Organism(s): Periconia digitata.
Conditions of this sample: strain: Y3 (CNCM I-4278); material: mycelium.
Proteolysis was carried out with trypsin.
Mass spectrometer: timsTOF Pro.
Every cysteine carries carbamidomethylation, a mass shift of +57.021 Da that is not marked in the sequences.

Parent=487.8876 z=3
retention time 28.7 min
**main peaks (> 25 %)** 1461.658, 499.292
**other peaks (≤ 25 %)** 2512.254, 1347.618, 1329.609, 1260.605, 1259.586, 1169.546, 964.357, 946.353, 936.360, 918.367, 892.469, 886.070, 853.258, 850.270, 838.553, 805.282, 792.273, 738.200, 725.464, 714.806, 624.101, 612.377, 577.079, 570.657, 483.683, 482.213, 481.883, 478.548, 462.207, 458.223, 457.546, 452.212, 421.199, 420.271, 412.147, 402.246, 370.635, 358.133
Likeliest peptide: DSCAHLLIPLNR plus an iron(III) ion in place of three protons (+52.911 Da), site not determined (confidence 40%)
Annotation: 402.246: y3, 481.883: parent-H2O 3+, 482.213: parent-NH3 3+, 499.292: y4, 612.377: y5, 624.101: b5, 725.464: y6, 838.553: y7, 850.270: b7